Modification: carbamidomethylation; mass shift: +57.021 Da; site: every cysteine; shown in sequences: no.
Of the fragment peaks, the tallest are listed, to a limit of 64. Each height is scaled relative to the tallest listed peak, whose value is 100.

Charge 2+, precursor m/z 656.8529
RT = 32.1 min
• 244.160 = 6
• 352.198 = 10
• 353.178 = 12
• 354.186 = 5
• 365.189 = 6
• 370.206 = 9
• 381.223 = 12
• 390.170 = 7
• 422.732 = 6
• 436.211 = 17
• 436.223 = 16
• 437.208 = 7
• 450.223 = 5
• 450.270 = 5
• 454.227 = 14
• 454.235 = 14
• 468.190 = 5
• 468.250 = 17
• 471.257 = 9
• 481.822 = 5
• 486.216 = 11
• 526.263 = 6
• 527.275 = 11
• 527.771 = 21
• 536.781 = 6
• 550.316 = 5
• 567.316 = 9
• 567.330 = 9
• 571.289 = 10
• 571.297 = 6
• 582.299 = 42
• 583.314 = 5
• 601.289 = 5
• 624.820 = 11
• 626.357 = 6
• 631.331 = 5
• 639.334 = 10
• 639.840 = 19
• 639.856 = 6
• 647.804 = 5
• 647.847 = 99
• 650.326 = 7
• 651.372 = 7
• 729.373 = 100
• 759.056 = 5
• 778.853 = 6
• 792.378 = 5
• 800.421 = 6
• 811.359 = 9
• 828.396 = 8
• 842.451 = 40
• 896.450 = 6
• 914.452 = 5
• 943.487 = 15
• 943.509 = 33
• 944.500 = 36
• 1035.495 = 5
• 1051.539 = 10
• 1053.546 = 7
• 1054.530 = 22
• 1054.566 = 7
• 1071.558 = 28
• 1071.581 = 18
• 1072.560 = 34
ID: QLQTLFNSHPK [0.99]
Elemental formula: C59H93N17O17
Calculated mass: 1311.6935 Da
Precursor error: -1.7 ppm
Explained intensity: 61%
Backbone bonds with an ion: 7 of 10
Organism: Candidatus Lokiarchaeum
Stretches of unproven order: Q1-L2, H9-K11
Ion assignments:
b3-H2O 352.198
b3-NH3 353.178
y6(2+) 365.189
b3 370.206
y3 381.223
b4-NH3 454.227
y4 468.250
b4 471.257
b9-H2O(2+) 526.263
y9-H2O(2+) 527.275
y9-NH3(2+) 527.771
b5-NH3 567.316
y5 582.299
precursor-H2O(2+) 647.847
y6 729.373
y7 842.451
y8 943.509
b9-H2O 1051.539
y9-H2O 1053.546
y9-NH3 1054.530
y9 1071.558
y9+i 1072.560

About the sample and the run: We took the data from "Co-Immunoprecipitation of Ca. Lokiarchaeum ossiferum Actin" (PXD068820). Material from Candidatus Lokiarchaeum ossiferum was analysed. Sample details: material: formaldehyde-crosslinked cell lysate; treatment: IgG beads (control); extract: immunoprecipitation, on-bead digest. Protein cleavage by trypsin. The measurements were made on timsTOF HT.